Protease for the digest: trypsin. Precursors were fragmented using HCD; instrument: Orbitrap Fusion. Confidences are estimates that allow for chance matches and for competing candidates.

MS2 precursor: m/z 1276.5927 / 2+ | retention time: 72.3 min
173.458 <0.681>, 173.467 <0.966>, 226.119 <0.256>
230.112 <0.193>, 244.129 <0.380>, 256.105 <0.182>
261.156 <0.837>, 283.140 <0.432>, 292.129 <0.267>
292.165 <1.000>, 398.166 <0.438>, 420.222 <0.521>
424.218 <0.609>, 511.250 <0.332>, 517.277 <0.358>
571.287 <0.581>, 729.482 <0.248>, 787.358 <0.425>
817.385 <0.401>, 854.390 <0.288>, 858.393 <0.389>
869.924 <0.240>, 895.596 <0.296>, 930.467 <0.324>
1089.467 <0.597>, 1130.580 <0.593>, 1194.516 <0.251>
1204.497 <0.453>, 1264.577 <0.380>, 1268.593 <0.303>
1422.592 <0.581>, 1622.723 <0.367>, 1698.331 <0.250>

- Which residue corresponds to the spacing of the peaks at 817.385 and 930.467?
  The difference is 113.082, which corresponds to leucine or isoleucine (L/I), residue mass 113.084.

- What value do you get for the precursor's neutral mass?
  2551.171 Da, i.e. (m/z − 1.00728) × 2.

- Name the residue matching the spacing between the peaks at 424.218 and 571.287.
  Delta = 147.069; match: phenylalanine (F) (residue mass 147.068).

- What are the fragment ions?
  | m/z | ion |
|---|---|
| 261.156 | y2 |
| 424.218 | y3 |
| 571.287 | y4 |
| 787.358 | y6 |
| 858.393 | y7 |
| 1089.467 | y9 |
| 1204.497 | y10 |
| 1422.592 | y12 |
| 1622.723 | y14 |
| 292.129 | b3 |
| 420.222 | b4 |
| 517.277 | b5 |
| 817.385 | b8 |
| 930.467 | b9 |
| 1130.580 | b11 |
| 244.129 | y2-NH3 |
| 1194.516 | b22-H2O(2+) |
| 230.112 | AAS internal |
| 283.140 | PGQ internal |
| 292.165 | YK internal |
| 398.166 | PGQD internal |
| 511.250 | PGQDI internal |

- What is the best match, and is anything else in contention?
  - AGYKPGQDISIAFDC[Carbamidomethyl]AASEFYNK (near certain)

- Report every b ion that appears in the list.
  b3, b4, b5, b8, b9 and b11.

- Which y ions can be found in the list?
  y2, y3, y4, y6, y7, y9, y10, y12 and y14.

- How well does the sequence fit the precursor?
  The theoretical value, m/z 1276.5917, yields a relative error of +0.7 ppm.